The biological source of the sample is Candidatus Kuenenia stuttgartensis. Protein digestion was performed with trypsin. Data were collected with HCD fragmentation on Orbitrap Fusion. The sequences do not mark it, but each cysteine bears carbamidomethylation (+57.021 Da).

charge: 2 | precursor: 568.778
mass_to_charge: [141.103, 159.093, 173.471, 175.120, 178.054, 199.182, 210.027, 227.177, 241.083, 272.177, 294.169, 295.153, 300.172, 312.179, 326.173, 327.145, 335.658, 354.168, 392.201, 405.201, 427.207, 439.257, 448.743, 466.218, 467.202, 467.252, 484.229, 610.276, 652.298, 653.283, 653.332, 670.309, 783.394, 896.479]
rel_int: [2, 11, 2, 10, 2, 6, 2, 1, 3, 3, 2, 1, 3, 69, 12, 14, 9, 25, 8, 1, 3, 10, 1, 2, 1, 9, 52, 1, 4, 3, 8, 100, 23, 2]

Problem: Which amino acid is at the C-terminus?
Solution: R = arginine.

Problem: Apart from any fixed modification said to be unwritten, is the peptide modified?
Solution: Affirmative: cyclisation to pyroglutamate on the N-terminus.

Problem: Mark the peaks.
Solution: 159.093 = immonium W, 175.120 = y1+, 199.182 = internal-II-CO, 227.177 = internal-II, 241.083 = b2+, 272.177 = internal-IW-CO, 294.169 = y2-H2O+, 295.153 = y2-NH3+, 300.172 = internal-IW, 312.179 = y2+, 326.173 = a3+, 327.145 = y5-NH3++, 335.658 = y5++, 354.168 = b3+, 392.201 = y6++, 427.207 = y3+, 439.257 = a4+, 448.743 = y7++, 466.218 = y4-H2O+, 467.202 = y4-NH3+, 467.252 = b4+, 484.229 = y4+, 652.298 = y5-H2O+, 653.283 = y5-NH3+, 653.332 = b5+, 670.309 = y5+, 783.394 = y6+, 896.479 = y7+

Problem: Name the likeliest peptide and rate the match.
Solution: [-17.0265]-QEIIWGDHR
Match probability: 99%
Also possible: -

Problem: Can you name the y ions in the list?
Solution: y1, y2, y3, y4, y5, y6 and y7.

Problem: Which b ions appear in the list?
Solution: b2, b3, b4 and b5.

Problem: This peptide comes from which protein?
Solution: Putative outer membrane protein (OMP) (KSMBR1_1628, Q1PZX1, Kuenenia stuttgartiensis), residues 240 to 248; the same sequence is also encoded elsewhere (other genes: 1).

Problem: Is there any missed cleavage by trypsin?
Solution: No site was missed.